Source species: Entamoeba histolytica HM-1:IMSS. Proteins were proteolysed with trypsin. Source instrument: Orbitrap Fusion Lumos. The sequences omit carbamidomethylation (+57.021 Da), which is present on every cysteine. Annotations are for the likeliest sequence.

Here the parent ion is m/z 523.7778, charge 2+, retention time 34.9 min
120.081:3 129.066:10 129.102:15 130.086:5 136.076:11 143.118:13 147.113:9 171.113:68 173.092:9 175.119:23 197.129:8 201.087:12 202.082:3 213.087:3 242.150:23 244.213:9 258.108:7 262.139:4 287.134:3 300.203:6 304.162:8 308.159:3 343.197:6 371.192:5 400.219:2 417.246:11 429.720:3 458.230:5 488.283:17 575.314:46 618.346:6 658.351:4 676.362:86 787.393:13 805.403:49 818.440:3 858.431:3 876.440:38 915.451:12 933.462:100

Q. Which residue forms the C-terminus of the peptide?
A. R = arginine.

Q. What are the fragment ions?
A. 175.119 = y1, 304.162 = y2, 417.246 = y3, 488.283 = y4, 575.314 = y5, 676.362 = y6, 805.403 = y7, 876.440 = y8, 933.462 = y9, 171.113 = b2, 242.150 = b3, 371.192 = b4, 287.134 = y2-NH3, 400.219 = y3-NH3, 658.351 = y6-H2O, 787.393 = y7-H2O, 858.431 = y8-H2O, 429.720 = y8-H2O^2, 915.451 = y9-H2O, 458.230 = y9-H2O^2, 143.118 = a2, 343.197 = a4, 129.066 = internal GA, 173.092 = internal AE-CO, 201.087 = internal AE, 258.108 = internal GAE

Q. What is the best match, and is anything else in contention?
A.
#1 LGAETSAIER, high